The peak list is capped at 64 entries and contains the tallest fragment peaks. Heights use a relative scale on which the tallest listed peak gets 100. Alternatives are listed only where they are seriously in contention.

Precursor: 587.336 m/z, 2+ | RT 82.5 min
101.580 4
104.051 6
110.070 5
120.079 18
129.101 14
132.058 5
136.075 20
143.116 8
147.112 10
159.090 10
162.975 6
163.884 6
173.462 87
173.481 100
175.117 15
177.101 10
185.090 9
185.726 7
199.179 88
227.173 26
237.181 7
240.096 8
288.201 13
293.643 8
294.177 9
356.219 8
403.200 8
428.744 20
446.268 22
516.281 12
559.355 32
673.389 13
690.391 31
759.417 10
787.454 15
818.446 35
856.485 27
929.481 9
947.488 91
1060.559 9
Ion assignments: 104.051 is immonium M, 175.117 is y1, 199.179 is a2, 227.173 is b2, 288.201 is y2, 356.219 is b3, 403.200 is int MLSA, 446.268 is y4, 559.355 is y5, 690.391 is y6, 818.446 is y7, 929.481 is y8-H2O, 947.488 is y8
Shortlist:
1. LIEQMLSALR [near certain]
PTMs: none
Formula: C51H92N14O15S
Monoisotopic mass: 1172.6587 Da
Share of listed intensity explained: 46%
Bond coverage: 7 of 9
Precursor neutral mass: 1172.657 Da
Order not shown by the fragments: S7-A8

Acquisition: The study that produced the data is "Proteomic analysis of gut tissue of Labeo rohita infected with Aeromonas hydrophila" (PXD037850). The sample derives from Labeo rohita. Sample conditions: material: intestine tissue; treatment: vehicle (PBS injection); time: 48 hours post infection. Enzyme: trypsin. Setup: Orbitrap Fusion, HCD.